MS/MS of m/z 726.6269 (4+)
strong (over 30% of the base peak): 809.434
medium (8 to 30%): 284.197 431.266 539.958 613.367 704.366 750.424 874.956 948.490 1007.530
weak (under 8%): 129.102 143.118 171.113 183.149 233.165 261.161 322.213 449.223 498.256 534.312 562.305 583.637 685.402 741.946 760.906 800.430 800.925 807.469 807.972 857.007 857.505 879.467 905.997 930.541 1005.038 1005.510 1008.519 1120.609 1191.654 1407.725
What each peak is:
mz,ion
143.118,a2
171.113,b2
613.367,y11++
905.997,y17++
First choice: GLSHFFM[Oxidation]GSIGEDVANHATIPVVTFKI (60%)
Measured neutral mass: 2902.478 Da

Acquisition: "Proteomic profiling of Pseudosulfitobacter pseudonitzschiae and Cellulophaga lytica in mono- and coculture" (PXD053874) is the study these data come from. Species in the dataset: Cellulophaga lytica and Pseudosulfitobacter pseudonitzschiae. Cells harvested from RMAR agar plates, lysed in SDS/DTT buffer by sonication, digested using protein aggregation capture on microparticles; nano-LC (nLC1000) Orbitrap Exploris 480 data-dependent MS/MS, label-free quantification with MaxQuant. Conditions of this sample: material: cells from agar colonies; medium: RMAR agar (1.2% agar). Proteolysis: trypsin. Run on Orbitrap Exploris 480, fragmented with HCD.